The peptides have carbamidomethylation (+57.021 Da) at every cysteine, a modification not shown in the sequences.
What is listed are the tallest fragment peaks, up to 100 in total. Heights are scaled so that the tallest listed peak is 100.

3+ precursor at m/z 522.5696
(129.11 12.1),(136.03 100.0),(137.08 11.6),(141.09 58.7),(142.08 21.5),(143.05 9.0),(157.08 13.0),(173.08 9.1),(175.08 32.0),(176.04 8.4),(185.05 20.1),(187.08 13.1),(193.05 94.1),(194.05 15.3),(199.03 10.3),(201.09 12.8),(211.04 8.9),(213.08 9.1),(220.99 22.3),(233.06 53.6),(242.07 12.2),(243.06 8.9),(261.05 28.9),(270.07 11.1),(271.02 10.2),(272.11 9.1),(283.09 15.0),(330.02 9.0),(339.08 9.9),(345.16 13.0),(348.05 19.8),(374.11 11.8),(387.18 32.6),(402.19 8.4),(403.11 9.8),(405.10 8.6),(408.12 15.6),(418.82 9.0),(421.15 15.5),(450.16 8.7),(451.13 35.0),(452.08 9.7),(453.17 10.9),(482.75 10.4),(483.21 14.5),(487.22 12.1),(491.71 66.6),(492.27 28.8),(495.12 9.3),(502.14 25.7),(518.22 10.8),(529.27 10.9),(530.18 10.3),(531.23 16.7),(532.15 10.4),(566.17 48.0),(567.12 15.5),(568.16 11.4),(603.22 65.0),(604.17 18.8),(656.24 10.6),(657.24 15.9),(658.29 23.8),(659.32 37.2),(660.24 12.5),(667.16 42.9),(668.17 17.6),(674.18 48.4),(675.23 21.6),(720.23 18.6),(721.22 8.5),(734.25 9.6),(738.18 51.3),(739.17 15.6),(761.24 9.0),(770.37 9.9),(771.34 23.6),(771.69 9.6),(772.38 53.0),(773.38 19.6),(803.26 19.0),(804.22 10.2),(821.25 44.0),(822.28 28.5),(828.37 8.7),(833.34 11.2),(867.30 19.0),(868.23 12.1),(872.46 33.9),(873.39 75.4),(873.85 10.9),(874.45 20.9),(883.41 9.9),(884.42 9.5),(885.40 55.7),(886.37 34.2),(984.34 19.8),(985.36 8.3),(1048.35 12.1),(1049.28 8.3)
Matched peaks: 136.03: Imm-Y; 157.08: y1-H2O+; 175.08: y1+; 193.05: a2+; 220.99: b2+; 403.11: b4-H2O+; 421.15: b4+; 450.16: b8++; 451.13: y3+; 452.08: y3+ isotope; 491.71: b9-H2O++; 518.22: b5+; 566.17: y4+; 567.12: y4+ isotope; 667.16: y5+; 668.17: y5+ isotope; 738.18: y6+; 739.17: y6+ isotope; 828.37: b7+; 885.40: y7+; 886.37: y7+ isotope; 1048.35: y8+; 1049.28: y8+ isotope
Candidate: GYISPYFATDM(+15.99)ER
Assignment confidence: 99%
Modified residues: oxidation on M11
Molecular formula: C70H100N16O23S
Matched intensity: 34%
Bonds covered: 9 of 12
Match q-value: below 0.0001
Taxon: Trichodesmium erythraeum
Precursor neutral mass: 1564.687 Da
Order not shown by the fragments: G1-Y2, I3-S4, M11-E12

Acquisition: Sample from Trichodesmium erythraeum IMS101. Sample details: strain: IMS101. Proteolysis was carried out with trypsin. The experiment used Orbitrap Fusion as its mass spectrometer. Fragment masses are of low resolution, good to about 0.5 m/z.